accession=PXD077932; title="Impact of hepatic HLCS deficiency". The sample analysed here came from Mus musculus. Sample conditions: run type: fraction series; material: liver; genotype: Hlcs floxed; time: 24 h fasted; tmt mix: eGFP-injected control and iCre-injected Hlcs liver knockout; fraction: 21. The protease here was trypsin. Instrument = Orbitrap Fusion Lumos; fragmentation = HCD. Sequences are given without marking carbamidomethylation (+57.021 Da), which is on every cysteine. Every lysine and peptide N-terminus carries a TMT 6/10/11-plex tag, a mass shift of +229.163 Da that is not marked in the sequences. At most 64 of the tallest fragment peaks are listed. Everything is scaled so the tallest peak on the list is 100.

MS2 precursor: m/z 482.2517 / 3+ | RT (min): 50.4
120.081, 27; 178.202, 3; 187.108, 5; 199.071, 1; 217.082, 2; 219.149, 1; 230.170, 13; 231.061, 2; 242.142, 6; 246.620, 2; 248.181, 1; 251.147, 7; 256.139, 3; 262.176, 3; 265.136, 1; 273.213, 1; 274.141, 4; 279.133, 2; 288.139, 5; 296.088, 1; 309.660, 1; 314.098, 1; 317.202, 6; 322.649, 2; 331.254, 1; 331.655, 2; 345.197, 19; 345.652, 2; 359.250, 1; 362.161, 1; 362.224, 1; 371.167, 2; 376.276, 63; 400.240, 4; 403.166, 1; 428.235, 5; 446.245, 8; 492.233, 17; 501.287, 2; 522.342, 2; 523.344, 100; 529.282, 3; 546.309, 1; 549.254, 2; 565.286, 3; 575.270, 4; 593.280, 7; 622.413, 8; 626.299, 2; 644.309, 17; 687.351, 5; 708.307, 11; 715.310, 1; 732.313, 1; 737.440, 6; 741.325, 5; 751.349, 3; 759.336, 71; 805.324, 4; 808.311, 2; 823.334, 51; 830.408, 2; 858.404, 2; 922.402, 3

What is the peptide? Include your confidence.
DM[+15.9949]TDDVFK, secure, 99%

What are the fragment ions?
  376.276 y1
  523.344 y2
  262.176 y2^2+
  622.413 y3
  737.440 y4
  345.197 b1
  492.233 b2
  593.280 b3
  708.307 b4
  823.334 b5
  922.402 b6
  359.250 y1-NH3
  428.235 b2-CH4SO
  529.282 b3-CH4SO
  575.270 b3-H2O
  644.309 b4-CH4SO
  759.336 b5-CH4SO
  805.324 b5-H2O
  858.404 b6-CH4SO
  317.202 a1
  565.286 a3
  199.071 int TD-H2O
  217.082 int TD
  231.061 int DD
  120.081 immonium F
  230.170 intact tag

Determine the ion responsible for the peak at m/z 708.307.
The peak at m/z 708.307 is assigned to b4, which represents the first 4 residues (DMTD), charge 1+.

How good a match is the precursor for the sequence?
m/z calculated: 482.2513. Resulting error: +0.8 ppm.